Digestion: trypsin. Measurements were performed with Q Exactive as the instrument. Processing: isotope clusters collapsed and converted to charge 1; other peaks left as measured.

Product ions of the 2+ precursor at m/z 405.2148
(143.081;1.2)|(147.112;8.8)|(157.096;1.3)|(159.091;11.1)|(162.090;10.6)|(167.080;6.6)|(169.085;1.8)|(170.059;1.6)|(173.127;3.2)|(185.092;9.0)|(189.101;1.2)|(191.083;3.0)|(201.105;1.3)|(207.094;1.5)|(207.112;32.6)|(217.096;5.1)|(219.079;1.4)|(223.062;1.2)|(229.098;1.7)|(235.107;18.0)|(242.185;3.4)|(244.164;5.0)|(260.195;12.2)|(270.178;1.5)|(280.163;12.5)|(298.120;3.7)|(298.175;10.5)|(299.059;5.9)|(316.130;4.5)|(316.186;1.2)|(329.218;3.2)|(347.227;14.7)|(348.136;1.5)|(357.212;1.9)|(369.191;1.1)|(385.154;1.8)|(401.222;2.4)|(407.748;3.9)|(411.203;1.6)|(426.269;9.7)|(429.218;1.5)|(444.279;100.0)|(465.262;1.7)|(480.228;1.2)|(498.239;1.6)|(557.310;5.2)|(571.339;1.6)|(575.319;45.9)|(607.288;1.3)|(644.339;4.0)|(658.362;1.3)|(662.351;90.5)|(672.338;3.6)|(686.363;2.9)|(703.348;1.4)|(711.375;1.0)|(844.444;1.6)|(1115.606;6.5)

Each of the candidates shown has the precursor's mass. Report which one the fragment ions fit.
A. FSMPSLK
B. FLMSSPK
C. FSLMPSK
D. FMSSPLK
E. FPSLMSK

FSMPSLK, candidate A. The number of matched b and y ions is 7 for A, 3 for B, 4 for C, 4 for D and 2 for E.

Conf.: 99%
Peaks accounted for:
444.279: y4
662.351: y6
575.319: y5
207.112: a2
235.107: b2
347.227: y3
280.163: internal PSL-H2O
260.195: y2
298.175: internal PSL
426.269: y4-H2O
185.092: internal PS
147.112: y1
167.080: internal PS-H2O
557.310: y5-H2O
217.096: b2-H2O
316.130: internal SMP
644.339: y6-H2O
298.120: internal SMP-H2O
242.185: y2-H2O
329.218: y3-H2O
191.083: internal SM-CO
229.098: internal MP
348.136: b3-H2O
219.079: internal SM
157.096: internal PS-CO
201.105: internal MP-CO